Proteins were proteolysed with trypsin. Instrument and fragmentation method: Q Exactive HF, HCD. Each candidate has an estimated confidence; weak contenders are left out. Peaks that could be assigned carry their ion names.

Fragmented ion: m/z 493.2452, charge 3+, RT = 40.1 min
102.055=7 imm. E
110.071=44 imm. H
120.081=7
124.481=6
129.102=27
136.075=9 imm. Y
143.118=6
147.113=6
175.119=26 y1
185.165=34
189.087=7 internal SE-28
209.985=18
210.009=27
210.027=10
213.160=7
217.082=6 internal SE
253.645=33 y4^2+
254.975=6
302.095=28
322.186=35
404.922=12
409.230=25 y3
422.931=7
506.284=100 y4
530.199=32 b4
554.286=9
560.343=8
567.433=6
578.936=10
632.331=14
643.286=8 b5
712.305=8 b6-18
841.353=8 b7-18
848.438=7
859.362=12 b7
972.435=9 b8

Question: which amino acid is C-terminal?
R = arginine.

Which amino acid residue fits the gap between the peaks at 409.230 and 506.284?
Here the gap is 97.054, a match for proline (P) with its residue mass of 97.053.

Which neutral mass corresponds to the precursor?
It comes to 1476.714 Da, via (m/z − 1.00728) × 3.

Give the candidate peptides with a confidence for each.
  HYNDISELPPHR - 0.99

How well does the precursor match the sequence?
The theoretical value, m/z 493.2443, yields a relative error of +1.9 ppm.

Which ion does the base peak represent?
What appears at m/z 506.284 is y4, namely the last 4 residues (PPHR), charge 1+.